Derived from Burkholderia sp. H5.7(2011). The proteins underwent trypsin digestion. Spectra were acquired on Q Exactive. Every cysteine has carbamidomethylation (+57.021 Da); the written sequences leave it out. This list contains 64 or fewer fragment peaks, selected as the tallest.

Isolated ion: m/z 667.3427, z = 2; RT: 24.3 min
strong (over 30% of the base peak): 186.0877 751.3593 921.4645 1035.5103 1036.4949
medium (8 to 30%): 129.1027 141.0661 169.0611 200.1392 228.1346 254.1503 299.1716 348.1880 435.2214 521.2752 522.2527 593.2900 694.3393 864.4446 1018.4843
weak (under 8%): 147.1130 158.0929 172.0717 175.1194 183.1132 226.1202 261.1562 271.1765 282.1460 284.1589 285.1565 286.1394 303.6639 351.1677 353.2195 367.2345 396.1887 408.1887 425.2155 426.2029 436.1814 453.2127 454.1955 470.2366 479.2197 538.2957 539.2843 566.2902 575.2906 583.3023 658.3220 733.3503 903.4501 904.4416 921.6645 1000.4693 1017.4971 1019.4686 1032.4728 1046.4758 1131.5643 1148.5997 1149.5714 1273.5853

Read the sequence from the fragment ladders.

The 2+ precursor at m/z 667.3427 corresponds to a neutral mass of 1332.671 Da.

The y ladder begins at 19.018 (water plus a proton) and is read from the C-terminus:
y1 147.1130: +128.0952 = K
y2 261.1562: +114.0432 = N
y3 348.1880: +87.0318 = S
y4 435.2214: +87.0334 = S
y5 522.2527: +87.0313 = S
y6 593.2900: +71.0373 = A
y7 694.3393: +101.0493 = T
y8 751.3593: +57.0200 = G
y9 864.4446: +113.0853 = L/I
y10 921.4645: +57.0199 = G
y11 1035.5103: +114.0458 = N
y12 1148.5997: +113.0894 = L/I
From: last y ion; to: whole peptide (MH+); difference: 185.08 = maybe A + N, or G + Q; order not shown

In the b series, reading runs from the N-terminus and begins at a proton (1.007):
b2 186.0877: +185.0804 = maybe A + N, or G + Q; order not shown
b3 299.1716: +113.0839 = L/I
b5 470.2366: +171.0650 = maybe G + N; order not shown

Together the steps give (185.0804 Da)LNGLGTASSSNK, with each open stretch written as its mass. Each L may be isoleucine.

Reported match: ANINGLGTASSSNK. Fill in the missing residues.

- AN: calculated 185.080, observed 185.0804
The whole peptide comes to 1332.663 Da, against 1332.671 measured.

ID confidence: 0.99
Peak annotations: 147.1130: y1, 261.1562: y2, 348.1880: y3, 435.2214: y4, 522.2527: y5, 593.2900: y6, 694.3393: y7, 751.3593: y8, 864.4446: y9, 921.4645: y10, 1035.5103: y11, 1148.5997: y12, 186.0877: b2, 299.1716: b3, 470.2366: b5, 129.1027: y1-H2O, 733.3503: y8-H2O, 903.4501: y10-H2O, 904.4416: y10-NH3, 1017.4971: y11-H2O, 1018.4843: y11-NH3, 1131.5643: y12-NH3, 169.0611: b2-NH3, 282.1460: b3-NH3, 396.1887: b4-NH3, 453.2127: b5-NH3, 566.2902: b6-NH3, 158.0929: a2, 271.1765: a3, 172.0717: internal-NG, 200.1392: internal-NI-CO, 228.1346: internal-NI, 285.1565: internal-ING